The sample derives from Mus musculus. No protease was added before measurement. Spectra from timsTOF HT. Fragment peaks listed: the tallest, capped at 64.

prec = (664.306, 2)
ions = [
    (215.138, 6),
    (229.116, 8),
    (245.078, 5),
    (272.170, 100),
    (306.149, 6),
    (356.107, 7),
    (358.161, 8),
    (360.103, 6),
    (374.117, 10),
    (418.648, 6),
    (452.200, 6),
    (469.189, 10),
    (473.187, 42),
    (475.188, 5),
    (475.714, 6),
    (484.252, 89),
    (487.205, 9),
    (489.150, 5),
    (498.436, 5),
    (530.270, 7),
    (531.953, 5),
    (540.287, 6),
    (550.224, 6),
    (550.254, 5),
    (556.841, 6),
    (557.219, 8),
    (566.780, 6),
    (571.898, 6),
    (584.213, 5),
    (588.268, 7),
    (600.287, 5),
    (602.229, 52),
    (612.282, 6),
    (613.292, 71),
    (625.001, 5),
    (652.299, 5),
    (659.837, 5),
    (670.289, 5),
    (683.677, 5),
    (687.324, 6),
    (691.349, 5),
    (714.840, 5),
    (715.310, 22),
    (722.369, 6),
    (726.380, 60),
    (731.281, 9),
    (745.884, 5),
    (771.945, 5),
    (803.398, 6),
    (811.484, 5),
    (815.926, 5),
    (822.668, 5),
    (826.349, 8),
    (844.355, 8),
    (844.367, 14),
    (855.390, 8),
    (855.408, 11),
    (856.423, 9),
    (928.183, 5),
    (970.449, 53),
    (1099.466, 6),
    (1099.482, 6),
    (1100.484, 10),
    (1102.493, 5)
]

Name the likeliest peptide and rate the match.
DLEDELEPDPR (confidence 99%)

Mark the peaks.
{"272.170": "y2+", "484.252": "y4+", "613.292": "y5+", "726.380": "y6+", "970.449": "y8+", "602.229": "b5+", "473.187": "b4+", "715.310": "b6+", "855.408": "y7+", "374.117": "internal EDE", "487.205": "internal LEDE", "229.116": "b2+", "844.355": "b7+", "826.349": "b7-H2O+", "358.161": "b3+", "356.107": "internal EDE-H2O", "1099.482": "y9+", "550.254": "y9++", "245.078": "internal ED", "584.213": "b5-H2O+"}

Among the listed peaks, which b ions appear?
b2, b3, b4, b5, b6 and b7.

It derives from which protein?
Vitamin K-dependent protein C (Proc, P33587), residues 201 to 211.